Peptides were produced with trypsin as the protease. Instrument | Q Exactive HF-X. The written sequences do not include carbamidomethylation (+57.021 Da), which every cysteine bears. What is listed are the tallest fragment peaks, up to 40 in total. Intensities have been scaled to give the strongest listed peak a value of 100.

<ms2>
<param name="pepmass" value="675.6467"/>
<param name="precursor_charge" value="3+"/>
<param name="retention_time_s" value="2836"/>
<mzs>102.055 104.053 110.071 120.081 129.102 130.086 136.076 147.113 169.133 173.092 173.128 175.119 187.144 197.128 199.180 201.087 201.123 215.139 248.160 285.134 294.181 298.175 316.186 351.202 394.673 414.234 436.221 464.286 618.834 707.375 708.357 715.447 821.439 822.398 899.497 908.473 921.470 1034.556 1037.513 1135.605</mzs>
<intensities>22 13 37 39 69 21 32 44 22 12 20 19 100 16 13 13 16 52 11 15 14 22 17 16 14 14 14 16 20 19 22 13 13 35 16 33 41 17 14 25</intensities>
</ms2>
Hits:
1) HFKMEDEAESLEDLGFK [99%]
Chemical formula: C89H133N21O31S; Theoretical neutral mass: 2023.9197 Da; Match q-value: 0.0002; Measured neutral mass: 2023.918 Da; Order taken from the database: H1-F2, K3-D6, E7-A8, E12-D13
Peak assignments:
147.113	y1
294.181	y2
351.202	y3
464.286	y4
708.357	y6
821.439	y7
908.473	y8
1037.513	y9
285.134	b2
394.673	b6²⁺
129.102	y1-H2O
130.086	y1-NH3
102.055	imm(E)
104.053	imm(M)
110.071	imm(H)
120.081	imm(F)
Likely also present: TLTIVDTGIGMTK (2+, m/z 675.37): b2 215.139, y2 248.160, b3 316.186, y4 436.221, y7 707.375, y8 822.398, y9 921.470, y10 1034.556, y11 1135.605